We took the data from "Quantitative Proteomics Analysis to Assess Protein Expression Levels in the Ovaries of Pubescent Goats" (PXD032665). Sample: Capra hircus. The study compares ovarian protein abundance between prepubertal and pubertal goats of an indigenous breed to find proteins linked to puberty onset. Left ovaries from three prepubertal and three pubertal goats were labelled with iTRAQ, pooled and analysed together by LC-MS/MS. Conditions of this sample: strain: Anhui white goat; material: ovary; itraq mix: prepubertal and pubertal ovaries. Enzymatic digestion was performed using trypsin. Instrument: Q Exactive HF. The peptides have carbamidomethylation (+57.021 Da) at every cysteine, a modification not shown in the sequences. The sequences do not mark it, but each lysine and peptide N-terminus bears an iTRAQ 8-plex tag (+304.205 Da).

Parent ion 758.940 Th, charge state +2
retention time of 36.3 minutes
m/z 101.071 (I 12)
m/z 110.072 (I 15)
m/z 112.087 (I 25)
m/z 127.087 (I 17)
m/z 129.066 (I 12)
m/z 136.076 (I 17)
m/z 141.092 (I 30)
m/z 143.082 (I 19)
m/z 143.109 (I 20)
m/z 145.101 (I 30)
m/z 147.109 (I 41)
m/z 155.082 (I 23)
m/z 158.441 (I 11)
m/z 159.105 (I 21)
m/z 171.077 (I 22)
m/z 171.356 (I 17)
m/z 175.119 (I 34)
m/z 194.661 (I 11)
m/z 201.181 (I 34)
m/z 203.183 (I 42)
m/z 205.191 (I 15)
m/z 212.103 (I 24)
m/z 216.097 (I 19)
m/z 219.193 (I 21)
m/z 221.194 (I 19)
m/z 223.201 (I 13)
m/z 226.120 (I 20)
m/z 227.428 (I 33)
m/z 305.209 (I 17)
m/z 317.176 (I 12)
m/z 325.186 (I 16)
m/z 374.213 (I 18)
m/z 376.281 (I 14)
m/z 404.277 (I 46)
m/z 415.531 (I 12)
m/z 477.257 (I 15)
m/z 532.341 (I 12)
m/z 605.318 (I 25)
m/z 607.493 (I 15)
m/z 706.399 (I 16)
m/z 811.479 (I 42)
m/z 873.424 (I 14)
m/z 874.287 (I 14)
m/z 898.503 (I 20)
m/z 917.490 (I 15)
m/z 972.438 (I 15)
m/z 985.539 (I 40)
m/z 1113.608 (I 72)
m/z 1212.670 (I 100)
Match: VQSSPNLLAAGR
Chance of being right: 0.99
Modifications: only the fixed ones
Formula: C58[13C]7H113N20[15N]O20
Bond coverage: 7 of 11
Precursor neutral mass: 1515.865 Da
Residues the ladder does not order: P5-N6, A9-G11
Peaks accounted for: Q immonium = 101.071 | R-NH3 immonium = 112.087 | y_1 = 175.119 | internal-PNL = 325.186 | y_4 = 374.213 | a_1 = 376.281 | b_1 = 404.277 | b_2 = 532.341 | b_4 = 706.399 | y_8 = 811.479 | y_9 = 898.503 | b_6 = 917.490 | y_10 = 985.539 | y_11 = 1113.608